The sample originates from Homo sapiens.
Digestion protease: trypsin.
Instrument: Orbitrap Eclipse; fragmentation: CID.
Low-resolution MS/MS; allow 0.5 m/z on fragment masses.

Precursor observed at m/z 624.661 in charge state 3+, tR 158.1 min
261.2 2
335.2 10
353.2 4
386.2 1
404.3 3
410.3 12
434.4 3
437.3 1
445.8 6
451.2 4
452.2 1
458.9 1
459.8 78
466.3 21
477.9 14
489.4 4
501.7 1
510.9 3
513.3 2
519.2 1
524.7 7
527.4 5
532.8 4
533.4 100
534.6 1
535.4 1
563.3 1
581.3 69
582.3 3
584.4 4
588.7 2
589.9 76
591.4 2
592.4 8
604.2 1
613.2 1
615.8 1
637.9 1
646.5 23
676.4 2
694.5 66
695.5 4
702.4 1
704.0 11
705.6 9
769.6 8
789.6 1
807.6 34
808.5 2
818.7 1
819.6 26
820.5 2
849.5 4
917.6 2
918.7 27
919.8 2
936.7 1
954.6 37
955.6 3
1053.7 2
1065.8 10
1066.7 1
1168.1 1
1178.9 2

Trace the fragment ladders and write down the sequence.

Precursor m/z 624.661, charge 3+, neutral mass 1870.961 Da.

Take water plus a proton (19.018) as the start and read the y series from the C-terminus:
y2 335.2: +316.2 = tentatively C(+57.02) + R, order unknown
y3 466.3: +131.1 = M
y4 581.3: +115.0 = D
y5 694.5: +113.2 = L/I
y6 807.6: +113.1 = L/I
y7 954.6: +147.0 = F
Remainder from the last y ion to MH+: 917.4 = a stretch that the mass alone does not identify

From a start of one proton (1.007), the b ions read from the N-terminal end:
b1 434.4: +433.4 = E with the terminal +304.21
b3 592.4: +158.0 = tentatively A + S, or G + T, order unknown
b4 705.6: +113.2 = L/I
b5 819.6: +114.0 = N
b6 918.7: +99.1 = V
b7 1065.8: +147.1 = F
b8 1178.9: +113.1 = L/I

Sequence with mass gaps: [TMTpro]-E(158.0 Da)LNVFLLDM(316.2 Da). I and L are not distinguished.

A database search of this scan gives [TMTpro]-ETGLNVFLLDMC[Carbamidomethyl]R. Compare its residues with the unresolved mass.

- TG: calculated 158.069, observed 158.0
- C[Carbamidomethyl]R: calculated 316.132, observed 316.2
Total: 1870.961 Da calculated, 1870.961 Da from the precursor.

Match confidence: near certain
Identified fragments: 533.4 [b7++], 459.8 [b6++], 589.9 [b8++], 581.3 [y4+], 694.5 [y5+], 954.6 [y7+], 807.6 [y6+], 918.7 [b6+], 819.6 [b5+], 646.5 [b9++], 466.3 [y3+], 477.9 [y7++], 410.3 [b5++], 704.0 [b10++], 335.2 [y2+], 1065.8 [b7+], 705.6 [b4+], 592.4 [b3+], 769.6 [b11++], 524.7 [b7-H2O++], 527.4 [y8++], 849.5 [b12++], 695.5 [y5+ iso1], 584.4 [y9++], 955.6 [y7+ iso1], 582.3 [y4+ iso1], 434.4 [b1+], 404.3 [y6++], 919.8 [b6+ iso1], 820.5 [b5+ iso1], 808.5 [y6+ iso1], 1178.9 [b8+], 1066.7 [b7+ iso1]